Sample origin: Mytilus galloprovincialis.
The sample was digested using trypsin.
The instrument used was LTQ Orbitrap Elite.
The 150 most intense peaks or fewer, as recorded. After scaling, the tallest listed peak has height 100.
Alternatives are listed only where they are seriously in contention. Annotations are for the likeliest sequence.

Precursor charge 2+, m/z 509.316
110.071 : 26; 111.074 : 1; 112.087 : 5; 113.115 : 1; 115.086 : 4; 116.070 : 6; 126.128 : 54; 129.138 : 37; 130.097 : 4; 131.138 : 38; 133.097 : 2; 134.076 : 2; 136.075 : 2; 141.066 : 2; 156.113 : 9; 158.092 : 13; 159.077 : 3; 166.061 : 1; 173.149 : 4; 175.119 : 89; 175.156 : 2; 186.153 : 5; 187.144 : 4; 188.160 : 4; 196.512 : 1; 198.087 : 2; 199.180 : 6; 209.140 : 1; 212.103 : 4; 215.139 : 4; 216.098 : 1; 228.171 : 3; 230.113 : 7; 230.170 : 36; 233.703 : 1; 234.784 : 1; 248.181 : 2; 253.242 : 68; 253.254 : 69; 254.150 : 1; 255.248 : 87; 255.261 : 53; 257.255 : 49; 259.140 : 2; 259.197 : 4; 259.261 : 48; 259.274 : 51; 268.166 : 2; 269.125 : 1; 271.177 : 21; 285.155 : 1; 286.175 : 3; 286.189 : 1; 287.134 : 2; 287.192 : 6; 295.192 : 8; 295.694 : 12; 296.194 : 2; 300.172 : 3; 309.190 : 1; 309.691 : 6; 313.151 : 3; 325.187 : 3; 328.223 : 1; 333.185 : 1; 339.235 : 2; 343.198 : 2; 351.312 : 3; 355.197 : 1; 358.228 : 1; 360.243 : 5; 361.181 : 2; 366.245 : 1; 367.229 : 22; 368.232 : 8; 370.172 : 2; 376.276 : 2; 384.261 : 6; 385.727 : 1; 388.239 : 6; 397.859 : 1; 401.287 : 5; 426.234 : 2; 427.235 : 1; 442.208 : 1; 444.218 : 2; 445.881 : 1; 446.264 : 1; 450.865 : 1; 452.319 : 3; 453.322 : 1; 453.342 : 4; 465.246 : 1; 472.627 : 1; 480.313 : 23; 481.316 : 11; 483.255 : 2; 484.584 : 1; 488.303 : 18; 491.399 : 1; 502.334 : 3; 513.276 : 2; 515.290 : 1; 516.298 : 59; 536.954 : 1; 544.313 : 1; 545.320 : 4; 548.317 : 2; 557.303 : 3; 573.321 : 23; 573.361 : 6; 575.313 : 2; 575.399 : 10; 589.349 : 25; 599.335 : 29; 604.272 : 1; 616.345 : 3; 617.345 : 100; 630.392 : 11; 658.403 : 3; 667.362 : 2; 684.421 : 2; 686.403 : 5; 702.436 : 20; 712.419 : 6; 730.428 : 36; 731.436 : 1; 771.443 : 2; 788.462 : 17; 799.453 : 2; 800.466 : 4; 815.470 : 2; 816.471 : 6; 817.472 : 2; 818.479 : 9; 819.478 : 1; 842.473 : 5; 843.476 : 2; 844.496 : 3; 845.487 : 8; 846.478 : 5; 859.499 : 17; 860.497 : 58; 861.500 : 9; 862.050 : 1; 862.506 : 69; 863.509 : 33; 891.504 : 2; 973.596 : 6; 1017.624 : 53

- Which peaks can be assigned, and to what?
  112.087 immonium R-NH3, 126.128 tag reporter, 129.138 tag reporter, 131.138 tag reporter, 158.092 y1-NH3, 175.119 y1, 212.103 TGA-H2O internal, 230.113 TGA internal, 230.170 whole tag, 259.197 a1, 268.166 ATL-H2O internal, 271.177 y2-NH3, 286.175 ATL internal, 287.192 b1, 328.223 TLL internal, 343.198 GATL internal, 360.243 a2, 384.261 y3-NH3, 388.239 b2, 401.287 y3, 488.303 a4, 502.334 y4, 516.298 b4, 589.349 a5, 599.335 b5-H2O, 617.345 b5, 630.392 y6, 702.436 a6, 712.419 b6-H2O, 730.428 b6, 731.436 b6 isotope, 1017.624 p

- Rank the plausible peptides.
  [+229.1629]-GTGATLLR
Probability correct: 0.99

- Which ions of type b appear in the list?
  b1, b2, b4, b5 and b6.

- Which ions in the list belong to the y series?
  y1, y3, y4 and y6.